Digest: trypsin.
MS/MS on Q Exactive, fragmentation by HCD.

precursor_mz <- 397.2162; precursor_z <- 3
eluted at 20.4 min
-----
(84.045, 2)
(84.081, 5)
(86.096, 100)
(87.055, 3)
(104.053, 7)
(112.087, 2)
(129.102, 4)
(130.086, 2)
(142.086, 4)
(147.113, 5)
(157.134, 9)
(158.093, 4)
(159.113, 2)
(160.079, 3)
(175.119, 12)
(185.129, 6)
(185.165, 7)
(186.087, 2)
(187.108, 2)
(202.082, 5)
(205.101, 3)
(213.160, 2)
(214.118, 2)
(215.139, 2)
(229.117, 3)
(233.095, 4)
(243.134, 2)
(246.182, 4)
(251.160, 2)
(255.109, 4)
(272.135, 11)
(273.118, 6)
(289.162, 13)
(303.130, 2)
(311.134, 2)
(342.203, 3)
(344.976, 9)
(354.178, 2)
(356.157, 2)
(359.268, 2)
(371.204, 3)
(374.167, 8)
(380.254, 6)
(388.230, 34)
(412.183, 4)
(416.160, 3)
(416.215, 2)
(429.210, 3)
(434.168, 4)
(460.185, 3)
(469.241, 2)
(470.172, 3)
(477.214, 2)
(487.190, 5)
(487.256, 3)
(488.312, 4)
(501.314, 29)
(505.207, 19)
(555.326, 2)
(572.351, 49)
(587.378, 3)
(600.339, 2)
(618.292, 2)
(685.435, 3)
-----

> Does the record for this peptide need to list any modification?
No modification to report.

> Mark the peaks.
175.119 -> y(1) +R, 289.162 -> y(2) +N, 388.230 -> y(3) +V, 501.314 -> y(4) +L, 251.160 -> y(4)²⁺, 572.351 -> y(5) +A, 685.435 -> y(6) +L, 233.095 -> b(2) +MT, 434.168 -> b(4) +SN, 505.207 -> b(5) +A, 618.292 -> b(6) +L, 158.093 -> y(1)-NH3, 272.135 -> y(2)-NH3, 371.204 -> y(3)-NH3, 555.326 -> y(5)-NH3, 416.160 -> b(4)-H2O, 205.101 -> a(2), 477.214 -> a(5), 157.134 -> internal AL-CO, 185.129 -> internal AL, 185.165 -> internal LV-CO, 186.087 -> internal NA, 202.082 -> internal SN, 213.160 -> internal LV, 214.118 -> internal VN, 255.109 -> internal SNA-H2O, 273.118 -> internal SNA, 303.130 -> internal TSN, 374.167 -> internal TSNA, 86.096 -> imm(L/I), 87.055 -> imm(N), 104.053 -> imm(M), 112.087 -> imm(R-NH3)

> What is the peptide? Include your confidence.
MTSNALALVNR
Assignment confidence: 99%
Lower-ranked matches: none